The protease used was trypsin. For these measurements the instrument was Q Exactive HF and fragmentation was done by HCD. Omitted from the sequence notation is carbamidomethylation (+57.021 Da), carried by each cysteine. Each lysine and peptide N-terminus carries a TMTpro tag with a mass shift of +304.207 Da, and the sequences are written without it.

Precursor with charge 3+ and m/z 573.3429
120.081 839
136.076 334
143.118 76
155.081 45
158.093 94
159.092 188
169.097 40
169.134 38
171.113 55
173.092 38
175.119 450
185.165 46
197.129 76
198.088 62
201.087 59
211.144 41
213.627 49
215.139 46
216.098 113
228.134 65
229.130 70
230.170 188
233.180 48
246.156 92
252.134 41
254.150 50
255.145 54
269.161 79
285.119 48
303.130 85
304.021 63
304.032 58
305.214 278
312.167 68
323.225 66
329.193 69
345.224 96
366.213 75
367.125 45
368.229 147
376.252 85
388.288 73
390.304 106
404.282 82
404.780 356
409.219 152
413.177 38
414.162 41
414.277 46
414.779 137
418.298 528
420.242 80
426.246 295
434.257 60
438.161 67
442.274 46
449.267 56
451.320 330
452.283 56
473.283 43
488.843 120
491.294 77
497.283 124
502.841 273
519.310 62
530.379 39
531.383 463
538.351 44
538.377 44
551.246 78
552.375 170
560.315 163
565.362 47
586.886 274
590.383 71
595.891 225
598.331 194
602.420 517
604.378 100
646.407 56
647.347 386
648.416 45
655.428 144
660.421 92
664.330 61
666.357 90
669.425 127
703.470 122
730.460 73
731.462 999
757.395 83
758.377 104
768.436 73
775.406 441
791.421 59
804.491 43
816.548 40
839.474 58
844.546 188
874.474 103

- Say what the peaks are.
  y(1) (175.12), y(2) (246.16), y(3) (345.22), y(4) (473.28), y(5) (560.32), y(6) (647.35), y(7) (775.41), y(8) (874.47), b(1) (418.30), b(2) (531.38), b(3) (602.42), b(4) (731.46), b(5) (844.55), y(1)-NH3 (158.09), y(2)-NH3 (229.13), y(7)-H2O (757.40), y(7)-NH3 (758.38), a(1) (390.30), a(4) (703.47), a(5) (816.55), int. QSS-H2O (285.12), int. QSS (303.13), cleaved tag (305.21)

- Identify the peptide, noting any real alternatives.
  1) LLAELVQSSQVAR (very high, 99%)

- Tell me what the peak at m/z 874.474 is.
  mz=874.474; ion=y(8); description=the last 8 residues (VQSSQVAR), charge 1+

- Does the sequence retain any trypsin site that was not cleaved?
  Missed sites: 0.